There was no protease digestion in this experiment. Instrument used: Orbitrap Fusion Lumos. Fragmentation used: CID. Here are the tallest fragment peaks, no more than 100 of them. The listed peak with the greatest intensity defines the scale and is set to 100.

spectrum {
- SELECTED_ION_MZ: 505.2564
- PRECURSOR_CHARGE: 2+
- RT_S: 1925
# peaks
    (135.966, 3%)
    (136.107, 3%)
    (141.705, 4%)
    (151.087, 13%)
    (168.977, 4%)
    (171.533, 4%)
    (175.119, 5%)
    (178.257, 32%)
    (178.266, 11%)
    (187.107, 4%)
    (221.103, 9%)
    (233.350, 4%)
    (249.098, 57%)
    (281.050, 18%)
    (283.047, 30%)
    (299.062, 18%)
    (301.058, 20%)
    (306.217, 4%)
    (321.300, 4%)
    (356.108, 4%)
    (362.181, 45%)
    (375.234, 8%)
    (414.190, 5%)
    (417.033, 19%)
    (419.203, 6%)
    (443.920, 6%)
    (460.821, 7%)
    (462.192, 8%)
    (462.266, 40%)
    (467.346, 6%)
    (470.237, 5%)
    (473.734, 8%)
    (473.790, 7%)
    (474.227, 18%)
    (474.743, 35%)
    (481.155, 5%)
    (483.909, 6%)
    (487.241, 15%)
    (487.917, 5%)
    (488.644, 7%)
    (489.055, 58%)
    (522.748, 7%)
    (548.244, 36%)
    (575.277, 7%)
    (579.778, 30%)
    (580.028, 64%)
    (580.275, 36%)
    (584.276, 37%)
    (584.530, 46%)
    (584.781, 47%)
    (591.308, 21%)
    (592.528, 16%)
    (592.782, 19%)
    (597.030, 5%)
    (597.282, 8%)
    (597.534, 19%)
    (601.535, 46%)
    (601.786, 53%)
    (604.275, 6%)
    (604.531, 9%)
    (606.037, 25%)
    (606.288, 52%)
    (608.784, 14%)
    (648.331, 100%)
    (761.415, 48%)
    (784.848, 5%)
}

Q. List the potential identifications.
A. {"[Gln->pyro-Glu]-QHLGESTVR": "99%"}

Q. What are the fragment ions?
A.
175.119	y1
375.234	y3
462.266	y4
591.308	y5
648.331	y6
761.415	y7
249.098	b2
362.181	b3
419.203	b4
548.244	b5
221.103	a2

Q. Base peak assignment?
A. m/z 648.331 is labelled y6, which refers to the last 6 residues (GESTVR), charge 1+.